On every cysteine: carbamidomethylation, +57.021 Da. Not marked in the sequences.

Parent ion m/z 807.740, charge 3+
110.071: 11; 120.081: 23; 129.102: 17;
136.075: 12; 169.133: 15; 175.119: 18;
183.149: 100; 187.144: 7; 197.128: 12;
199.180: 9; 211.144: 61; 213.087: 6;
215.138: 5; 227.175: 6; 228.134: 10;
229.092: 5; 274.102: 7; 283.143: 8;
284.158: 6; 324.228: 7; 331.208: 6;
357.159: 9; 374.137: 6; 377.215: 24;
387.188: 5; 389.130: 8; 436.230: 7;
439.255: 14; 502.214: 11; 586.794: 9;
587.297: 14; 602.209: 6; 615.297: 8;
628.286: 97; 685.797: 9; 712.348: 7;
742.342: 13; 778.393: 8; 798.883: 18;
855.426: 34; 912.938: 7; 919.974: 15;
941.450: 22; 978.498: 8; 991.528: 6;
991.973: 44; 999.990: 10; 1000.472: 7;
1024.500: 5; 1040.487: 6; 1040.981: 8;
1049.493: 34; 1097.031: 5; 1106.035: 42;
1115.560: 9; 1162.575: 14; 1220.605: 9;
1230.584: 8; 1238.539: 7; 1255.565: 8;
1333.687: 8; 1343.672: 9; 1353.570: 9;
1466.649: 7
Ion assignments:
175.119  y1
377.215  y3
1255.565  y11
628.286  y11 2+
685.797  y12 2+
742.342  y13 2+
798.883  y14 2+
855.426  y15 2+
912.938  y16 2+
941.450  y17 2+
991.973  y18 2+
1049.493  y19 2+
1106.035  y20 2+
1162.575  y21 2+
211.144  b2
324.228  b3
439.255  b4
712.348  b7
1238.539  y11-NH3
1353.570  y12-NH3
1466.649  y13-NH3
1040.487  y19-H2O 2+
1040.981  y19-NH3 2+
1097.031  y20-H2O 2+
183.149  a2
199.180  internal-LL-CO
227.175  internal-LL
229.092  internal-GGN
274.102  internal-DTG
387.188  internal-LDTG
389.130  internal-DTGD
136.075  immonium Y
Top hit: PLLDTGDIIIDGGNSEYRDTTR
Confidence: good
Alternative assignments: none found
PTMs: none; Molecular formula: C102H165N29O39; Calculated mass: 2420.1819 Da; Share of listed intensity explained: 69%; Backbone bonds with an ion: 13 of 21; Organism: Mus musculus; Cleavage: one end was not made by the enzyme; Order not shown by the fragments: G12-D19

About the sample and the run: Organism of origin: Mus musculus. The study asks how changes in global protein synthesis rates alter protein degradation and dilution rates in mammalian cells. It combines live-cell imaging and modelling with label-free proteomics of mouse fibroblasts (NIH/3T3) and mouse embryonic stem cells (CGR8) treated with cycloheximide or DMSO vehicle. Protease used: trypsin. Acquired on Orbitrap Exploris 480 with HCD.